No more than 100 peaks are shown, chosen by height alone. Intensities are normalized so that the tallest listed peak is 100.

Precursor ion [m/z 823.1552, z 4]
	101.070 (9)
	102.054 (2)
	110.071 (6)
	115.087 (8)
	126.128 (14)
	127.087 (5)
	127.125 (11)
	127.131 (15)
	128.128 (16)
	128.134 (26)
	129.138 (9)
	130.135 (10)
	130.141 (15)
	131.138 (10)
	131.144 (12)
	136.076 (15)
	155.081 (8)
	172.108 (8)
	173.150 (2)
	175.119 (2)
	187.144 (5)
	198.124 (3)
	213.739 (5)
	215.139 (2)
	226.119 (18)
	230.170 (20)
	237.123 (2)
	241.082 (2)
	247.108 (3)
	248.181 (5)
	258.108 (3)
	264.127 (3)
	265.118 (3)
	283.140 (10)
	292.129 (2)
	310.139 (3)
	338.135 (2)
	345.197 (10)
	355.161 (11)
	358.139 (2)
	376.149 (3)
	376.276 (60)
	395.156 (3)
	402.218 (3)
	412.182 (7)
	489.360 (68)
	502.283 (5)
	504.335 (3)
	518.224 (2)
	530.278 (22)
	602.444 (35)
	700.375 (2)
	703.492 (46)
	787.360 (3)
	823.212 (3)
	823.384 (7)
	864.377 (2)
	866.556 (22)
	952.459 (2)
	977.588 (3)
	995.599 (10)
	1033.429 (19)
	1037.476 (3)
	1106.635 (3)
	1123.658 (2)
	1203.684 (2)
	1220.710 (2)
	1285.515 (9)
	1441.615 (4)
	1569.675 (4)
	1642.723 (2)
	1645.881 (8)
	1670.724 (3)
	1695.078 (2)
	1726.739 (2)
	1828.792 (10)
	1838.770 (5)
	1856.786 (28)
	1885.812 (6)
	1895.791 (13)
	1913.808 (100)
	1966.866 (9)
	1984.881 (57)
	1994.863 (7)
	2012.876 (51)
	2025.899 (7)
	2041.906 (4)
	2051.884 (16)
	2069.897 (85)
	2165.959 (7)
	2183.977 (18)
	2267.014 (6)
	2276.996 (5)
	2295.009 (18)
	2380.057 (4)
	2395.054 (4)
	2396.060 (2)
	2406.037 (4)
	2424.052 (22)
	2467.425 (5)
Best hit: [TMT6plex]-DGQPC[Carbamidomethyl]MDHDRQTGEGVGPQEYTLLK[TMT6plex]
Match confidence: 99%
Calculated monoisotopic mass: 3288.5909 Da
Matched intensity: 89%
Bond coverage: 21 of 24
Protein's organism: Homo sapiens
Stretches of unproven order: P4-C5, M6-D7, H8-D9
Fragment assignments: [(101.070, "immonium Q"), (102.054, "immonium E"), (110.071, "immonium H"), (126.128, "reporter"), (127.087, "int(GP-CO)"), (127.125, "reporter"), (127.131, "reporter"), (128.128, "reporter"), (128.134, "reporter"), (129.138, "reporter"), (130.135, "reporter"), (130.141, "reporter"), (131.138, "reporter"), (131.144, "reporter"), (136.076, "immonium Y"), (155.081, "int(GP)"), (187.144, "int(TL-CO)"), (198.124, "int(QP-CO)"), (215.139, "int(TL)"), (226.119, "int(QP)"), (230.170, "cleaved tag"), (237.123, "int(YT-CO)"), (247.108, "int(YT-H2O)"), (258.108, "int(QE)"), (265.118, "int(YT)"), (283.140, "int(GQP)"), (345.197, "b1"), (355.161, "int(PQE)"), (376.276, "y1"), (402.218, "b2"), (412.182, "int(GPQE)"), (489.360, "y2"), (502.283, "a3"), (518.224, "int(PQEY)"), (530.278, "b3"), (602.444, "y3"), (703.492, "y4"), (787.360, "b5"), (864.377, "b13^2"), (866.556, "y5"), (977.588, "y6-H2O"), (995.599, "y6"), (1033.429, "b7"), (1106.635, "y7-NH3"), (1123.658, "y7"), (1203.684, "y8-NH3"), (1220.710, "y8"), (1285.515, "b9"), (1441.615, "b10"), (1569.675, "b11"), (1642.723, "a12"), (1670.724, "b12"), (1828.792, "a14"), (1838.770, "b14-H2O"), (1856.786, "b14"), (1885.812, "a15"), (1895.791, "b15-H2O"), (1913.808, "b15"), (1984.881, "a16"), (1994.863, "b16-H2O"), (2012.876, "b16"), (2041.906, "a17"), (2051.884, "b17-H2O"), (2069.897, "b17"), (2267.014, "a19"), (2276.996, "b19-H2O"), (2295.009, "b19"), (2396.060, "a20"), (2406.037, "b20-H2O"), (2424.052, "b20")]

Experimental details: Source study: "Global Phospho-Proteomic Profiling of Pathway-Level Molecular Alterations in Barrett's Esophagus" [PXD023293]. The biological source of the sample is Homo sapiens. Conditions of this sample: material: esophageal biopsy; multiplexed: Barrett's esophagus, paired adjacent normal and non-Barrett's control biopsies. Protease used: trypsin. Acquisition was done on Q Exactive HF-X. Charge deconvolution was applied to those fragments whose charge was readable.